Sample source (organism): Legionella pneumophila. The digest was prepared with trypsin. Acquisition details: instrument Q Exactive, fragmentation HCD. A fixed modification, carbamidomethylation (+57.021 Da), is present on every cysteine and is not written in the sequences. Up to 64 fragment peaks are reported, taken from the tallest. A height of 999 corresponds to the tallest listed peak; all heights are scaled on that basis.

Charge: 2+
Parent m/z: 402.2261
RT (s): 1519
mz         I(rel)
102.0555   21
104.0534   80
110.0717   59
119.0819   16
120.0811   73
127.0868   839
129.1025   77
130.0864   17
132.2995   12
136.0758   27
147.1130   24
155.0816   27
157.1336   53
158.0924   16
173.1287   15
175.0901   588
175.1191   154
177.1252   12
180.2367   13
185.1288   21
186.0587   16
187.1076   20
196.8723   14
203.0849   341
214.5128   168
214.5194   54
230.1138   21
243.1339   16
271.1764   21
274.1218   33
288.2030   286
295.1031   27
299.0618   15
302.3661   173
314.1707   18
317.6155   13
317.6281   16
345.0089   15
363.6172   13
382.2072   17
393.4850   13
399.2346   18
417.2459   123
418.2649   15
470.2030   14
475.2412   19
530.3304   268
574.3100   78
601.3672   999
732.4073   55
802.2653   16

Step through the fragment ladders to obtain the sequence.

The precursor is at m/z 402.2261, its charge is 2+, and its neutral mass is 802.438 Da.

y ions: C-terminus first, starting mass water plus a proton (19.018):
y1 175.1191: +156.1013 = R
y2 288.2030: +113.0839 = L/I
y3 417.2459: +129.0429 = E
y4 530.3304: +113.0845 = L/I
y5 601.3672: +71.0368 = A
y6 732.4073: +131.0401 = M
MH+ - last y ion: 71.04 = A

Beginning at a proton (1.007), read the b ions from the N-terminus:
b2 203.0849: +202.0776 = a gap that may be A + M, or D + S, or T + T (this step gives no order)
b3 274.1218: +71.0369 = A

The match is AMALEIR (calculated mass 802.437 Da). These steps cannot tell L from I.

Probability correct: 99%
Fragment assignments:
- 102.0555: imm E
- 104.0534: imm M
- 157.1336: AL-CO internal
- 158.0924: y1-NH3
- 175.0901: a2
- 175.1191: y1
- 185.1288: AL internal
- 203.0849: b2
- 243.1339: LE internal
- 271.1764: y2-NH3
- 274.1218: b3
- 288.2030: y2
- 314.1707: ALE internal
- 399.2346: y3-H2O
- 417.2459: y3
- 530.3304: y4
- 601.3672: y5
- 732.4073: y6